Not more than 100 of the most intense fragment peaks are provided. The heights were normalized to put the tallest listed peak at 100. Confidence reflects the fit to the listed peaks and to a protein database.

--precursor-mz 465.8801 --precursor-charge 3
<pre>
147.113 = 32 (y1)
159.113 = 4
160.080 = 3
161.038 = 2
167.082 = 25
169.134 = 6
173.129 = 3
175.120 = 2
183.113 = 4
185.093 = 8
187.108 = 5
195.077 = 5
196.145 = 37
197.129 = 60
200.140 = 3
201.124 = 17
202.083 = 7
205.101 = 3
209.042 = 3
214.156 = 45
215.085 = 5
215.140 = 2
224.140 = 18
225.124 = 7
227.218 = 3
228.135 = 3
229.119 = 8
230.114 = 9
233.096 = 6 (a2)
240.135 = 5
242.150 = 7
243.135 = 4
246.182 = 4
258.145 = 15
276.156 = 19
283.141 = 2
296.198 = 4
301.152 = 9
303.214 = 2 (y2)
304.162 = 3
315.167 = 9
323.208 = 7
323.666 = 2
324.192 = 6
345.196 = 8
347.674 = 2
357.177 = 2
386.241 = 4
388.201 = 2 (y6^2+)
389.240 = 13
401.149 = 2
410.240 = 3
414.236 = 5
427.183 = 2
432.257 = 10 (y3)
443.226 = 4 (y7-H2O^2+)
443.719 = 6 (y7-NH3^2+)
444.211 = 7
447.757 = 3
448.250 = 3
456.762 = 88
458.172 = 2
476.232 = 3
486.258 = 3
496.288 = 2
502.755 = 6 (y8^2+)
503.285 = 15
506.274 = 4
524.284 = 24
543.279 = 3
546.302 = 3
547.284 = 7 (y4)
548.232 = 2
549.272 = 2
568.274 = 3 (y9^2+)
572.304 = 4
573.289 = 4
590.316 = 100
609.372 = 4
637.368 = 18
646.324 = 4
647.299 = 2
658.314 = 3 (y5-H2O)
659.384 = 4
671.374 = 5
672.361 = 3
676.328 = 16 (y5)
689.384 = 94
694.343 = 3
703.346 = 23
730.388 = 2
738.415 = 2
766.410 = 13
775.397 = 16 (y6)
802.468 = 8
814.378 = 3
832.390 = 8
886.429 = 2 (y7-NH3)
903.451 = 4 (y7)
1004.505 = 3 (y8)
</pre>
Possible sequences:
1. EMMTQVEDERK	90%
Chemical formula: C55H94N16O22S2
Calculated monoisotopic mass: 1394.6170 Da
Error: +1.1 ppm
Bond coverage: 9 of 10
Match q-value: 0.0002
Species: Danio rerio
Residues whose order the peaks leave open: E1-M2
Probable second peptide in the scan: VEGPGMDVK (2+, m/z 466.23): 229.12 -> b2, 246.18 -> y2, 549.27 -> y5, 646.32 -> y6, 703.35 -> y7, 832.39 -> y8

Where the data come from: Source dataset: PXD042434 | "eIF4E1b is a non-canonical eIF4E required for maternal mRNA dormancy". The biological material was derived from Danio rerio. Enzyme: trypsin. Note that fragmentation was by HCD.